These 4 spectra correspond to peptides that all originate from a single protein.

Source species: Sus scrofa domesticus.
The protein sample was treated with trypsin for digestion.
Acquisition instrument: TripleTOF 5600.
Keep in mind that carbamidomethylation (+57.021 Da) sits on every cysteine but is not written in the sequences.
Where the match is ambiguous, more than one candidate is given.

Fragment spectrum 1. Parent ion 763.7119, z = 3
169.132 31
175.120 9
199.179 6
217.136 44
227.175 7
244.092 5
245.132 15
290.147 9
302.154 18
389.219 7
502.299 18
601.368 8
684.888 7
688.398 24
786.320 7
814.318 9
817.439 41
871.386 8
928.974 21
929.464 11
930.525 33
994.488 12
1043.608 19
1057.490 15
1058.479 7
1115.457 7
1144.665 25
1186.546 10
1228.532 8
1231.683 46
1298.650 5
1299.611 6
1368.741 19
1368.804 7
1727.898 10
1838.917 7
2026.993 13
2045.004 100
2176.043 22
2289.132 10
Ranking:
1. LMGMENSSAHSTLIESVLVDR | 0.99
Ions assigned:
169.132 31 unassigned
175.120 9 y1
199.179 6 int. LI-CO
217.136 44 a2
227.175 7 int. LI
244.092 5 int. EN
245.132 15 b2
290.147 9 y2
302.154 18 b3
389.219 7 y3
502.299 18 y4
601.368 8 y5
684.888 7 y12++
688.398 24 y6
786.320 7 unassigned
814.318 9 unassigned
817.439 41 y7
871.386 8 unassigned
928.974 21 y17++
929.464 11 unassigned
930.525 33 y8
994.488 12 y18++
1043.608 19 y9
1057.490 15 unassigned
1058.479 7 unassigned
1115.457 7 unassigned
1144.665 25 y10
1186.546 10 unassigned
1228.532 8 unassigned
1231.683 46 y11
1298.650 5 unassigned
1299.611 6 unassigned
1368.741 19 y12
1368.804 7 unassigned
1727.898 10 y16
1838.917 7 y17-H2O
2026.993 13 y19-H2O
2045.004 100 y19
2176.043 22 y20
2289.132 10 precursor

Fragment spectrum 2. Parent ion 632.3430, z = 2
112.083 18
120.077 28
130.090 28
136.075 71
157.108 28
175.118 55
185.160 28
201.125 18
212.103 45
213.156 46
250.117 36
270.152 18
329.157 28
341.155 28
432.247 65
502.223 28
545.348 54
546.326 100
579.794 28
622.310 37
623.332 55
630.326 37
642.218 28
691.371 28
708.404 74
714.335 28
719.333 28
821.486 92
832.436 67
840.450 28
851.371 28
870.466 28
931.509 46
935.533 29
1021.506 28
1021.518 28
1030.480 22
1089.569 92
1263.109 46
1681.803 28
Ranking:
1. GDRNLYIVTGR | 0.99
Ions assigned:
112.083 18 unassigned
120.077 28 unassigned
130.090 28 unassigned
136.075 71 Imm-Y
157.108 28 y1-H2O
175.118 55 y1
185.160 28 unassigned
201.125 18 int. VT
212.103 45 unassigned
213.156 46 unassigned
250.117 36 unassigned
270.152 18 unassigned
329.157 28 b3
341.155 28 unassigned
432.247 65 unassigned
502.223 28 unassigned
545.348 54 y5
546.326 100 y9++
579.794 28 unassigned
622.310 37 unassigned
623.332 55 precursor-H2O++
630.326 37 unassigned
642.218 28 unassigned
691.371 28 y6-NH3
708.404 74 y6
714.335 28 unassigned
719.333 28 unassigned
821.486 92 y7
832.436 67 b7
840.450 28 unassigned
851.371 28 unassigned
870.466 28 unassigned
931.509 46 b8
935.533 29 y8
1021.506 28 unassigned
1021.518 28 unassigned
1030.480 22 unassigned
1089.569 92 b10
1263.109 46 unassigned
1681.803 28 unassigned

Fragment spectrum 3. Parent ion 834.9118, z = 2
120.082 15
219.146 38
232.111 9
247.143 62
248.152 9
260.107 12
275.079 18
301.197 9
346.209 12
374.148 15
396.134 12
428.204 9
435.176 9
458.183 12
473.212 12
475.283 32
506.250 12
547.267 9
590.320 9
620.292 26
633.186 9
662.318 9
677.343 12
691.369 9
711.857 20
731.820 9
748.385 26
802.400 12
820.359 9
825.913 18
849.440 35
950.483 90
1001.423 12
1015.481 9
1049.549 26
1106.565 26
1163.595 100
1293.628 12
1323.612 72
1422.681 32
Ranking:
1. VFVCGGVTTASDVQTK | 0.90
Ions assigned:
120.082 15 Imm-F
219.146 38 a2
232.111 9 int. VC-CO
247.143 62 b2
248.152 9 unassigned
260.107 12 int. VC
275.079 18 int. CGG
301.197 9 unassigned
346.209 12 b3
374.148 15 int. VCGG
396.134 12 unassigned
428.204 9 unassigned
435.176 9 unassigned
458.183 12 unassigned
473.212 12 unassigned
475.283 32 y4
506.250 12 b4
547.267 9 unassigned
590.320 9 y5
620.292 26 b6
633.186 9 unassigned
662.318 9 y13++
677.343 12 y6
691.369 9 unassigned
711.857 20 y14++
731.820 9 unassigned
748.385 26 y7
802.400 12 b8-H2O
820.359 9 unassigned
825.913 18 precursor-H2O++
849.440 35 y8
950.483 90 y9
1001.423 12 unassigned
1015.481 9 unassigned
1049.549 26 y10
1106.565 26 y11
1163.595 100 y12
1293.628 12 b13
1323.612 72 y13
1422.681 32 y14

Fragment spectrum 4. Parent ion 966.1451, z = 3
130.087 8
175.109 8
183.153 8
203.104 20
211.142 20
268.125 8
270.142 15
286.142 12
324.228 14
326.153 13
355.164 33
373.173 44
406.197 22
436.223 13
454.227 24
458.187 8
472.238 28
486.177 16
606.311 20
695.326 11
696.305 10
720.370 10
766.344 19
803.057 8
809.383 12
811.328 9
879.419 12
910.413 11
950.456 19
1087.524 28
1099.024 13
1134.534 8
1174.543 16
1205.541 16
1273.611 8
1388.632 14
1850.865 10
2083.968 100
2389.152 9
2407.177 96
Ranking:
1. TTTSVPLLPNNCPLDVSHAICSIGDSK | 0.99
Ions assigned:
130.087 8 y1-NH3
175.109 8 a2
183.153 8 unassigned
203.104 20 b2
211.142 20 int. PL
268.125 8 unassigned
270.142 15 unassigned
286.142 12 b3-H2O
324.228 14 int. PLL
326.153 13 unassigned
355.164 33 unassigned
373.173 44 b4-H2O
406.197 22 y4
436.223 13 unassigned
454.227 24 unassigned
458.187 8 unassigned
472.238 28 b5-H2O
486.177 16 int. PNNC
606.311 20 y6
695.326 11 unassigned
696.305 10 unassigned
720.370 10 unassigned
766.344 19 y7
803.057 8 unassigned
809.383 12 unassigned
811.328 9 unassigned
879.419 12 y8
910.413 11 unassigned
950.456 19 y9
1087.524 28 y10
1099.024 13 y20++
1134.534 8 unassigned
1174.543 16 y11
1205.541 16 unassigned
1273.611 8 y12
1388.632 14 y13
1850.865 10 unassigned
2083.968 100 y19
2389.152 9 y22-H2O
2407.177 96 y22

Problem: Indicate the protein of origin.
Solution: Calicin (CCIN, F1ST87).

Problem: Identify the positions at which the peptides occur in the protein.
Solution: LMGMENSSAHSTLIESVLVDR (240-260), GDRNLYIVTGR (422-432), TTTSVPLLPNNCPLDVSHAICSIGDSK (500-526), VFVCGGVTTASDVQTK (527-542).

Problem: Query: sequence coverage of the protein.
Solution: That is 75 of 588 residues, so 13%.